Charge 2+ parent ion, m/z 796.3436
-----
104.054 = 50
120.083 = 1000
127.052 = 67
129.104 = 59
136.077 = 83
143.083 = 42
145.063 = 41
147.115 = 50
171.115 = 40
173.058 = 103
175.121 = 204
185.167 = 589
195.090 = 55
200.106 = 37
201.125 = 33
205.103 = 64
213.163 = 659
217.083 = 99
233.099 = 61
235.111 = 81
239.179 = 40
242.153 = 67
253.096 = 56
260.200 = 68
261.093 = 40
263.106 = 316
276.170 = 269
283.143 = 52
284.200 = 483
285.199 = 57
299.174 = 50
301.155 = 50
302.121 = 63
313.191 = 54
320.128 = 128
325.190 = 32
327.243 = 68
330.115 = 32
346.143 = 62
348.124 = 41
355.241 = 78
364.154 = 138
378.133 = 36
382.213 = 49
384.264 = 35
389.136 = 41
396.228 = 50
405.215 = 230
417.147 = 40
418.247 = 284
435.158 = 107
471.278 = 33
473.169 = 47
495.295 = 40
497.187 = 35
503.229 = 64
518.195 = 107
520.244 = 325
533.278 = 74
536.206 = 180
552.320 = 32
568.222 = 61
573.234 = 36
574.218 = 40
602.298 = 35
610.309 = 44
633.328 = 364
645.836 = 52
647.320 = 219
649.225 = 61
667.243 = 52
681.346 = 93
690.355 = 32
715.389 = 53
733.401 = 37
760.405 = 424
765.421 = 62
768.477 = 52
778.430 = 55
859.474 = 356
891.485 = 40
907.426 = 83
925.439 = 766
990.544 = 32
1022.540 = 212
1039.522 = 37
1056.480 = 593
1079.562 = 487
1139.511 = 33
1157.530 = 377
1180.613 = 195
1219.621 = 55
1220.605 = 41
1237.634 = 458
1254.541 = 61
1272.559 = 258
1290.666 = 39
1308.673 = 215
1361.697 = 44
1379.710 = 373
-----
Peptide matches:
  GDFDTMEYLDETR [confident, 99%]
PTMs: none
Elemental formula: C67H98N16O27S
Calculated mass: 1590.6508 Da
Error: +13.7 ppm
Matched intensity: 42%
Bonds covered: 10 of 12
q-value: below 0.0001
Precursor neutral mass: 1590.673 Da
Stretches of unproven order: G1-D2, E7-Y8
Labelled peaks: {"104.054": "Imm-M", "120.083": "Imm-F", "136.077": "Imm-Y", "145.063": "a2", "173.058": "b2", "175.121": "y1", "276.170": "y2", "302.121": "b3-H2O", "320.128": "b3", "330.115": "int(DTM-H2O)", "346.143": "int(FDT-H2O)", "348.124": "int(DTM)", "364.154": "int(FDT)", "378.133": "int(DFD)", "405.215": "y3", "417.147": "b4-H2O", "435.158": "b4", "518.195": "b5-H2O", "520.244": "y4", "536.206": "b5", "633.328": "y5", "667.243": "b6", "907.426": "y7-H2O", "925.439": "y7", "1056.480": "y8", "1139.511": "y9-H2O", "1157.530": "y9", "1254.541": "y10-H2O", "1272.559": "y10"}
Probably mixed in: IVAAGTGYVLNDGSVR, 2+, precursor 796.43. Ions: b2 213.163, b3 284.200, b4 355.241, y4 418.247, y5 533.278, y6 647.320, b8 733.401, y7 760.405, y8 859.474, y9 1022.540, y10 1079.562, y11 1180.613, y12 1237.634, y13 1308.673, y14 1379.710

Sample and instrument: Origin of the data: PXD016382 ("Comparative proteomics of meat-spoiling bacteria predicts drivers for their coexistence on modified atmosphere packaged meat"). The sample: material: bacterial cells; medium: meat simulation medium; time: exponential growth phase. enzyme=trypsin. Run on Q Exactive HF-X, fragmented with HCD.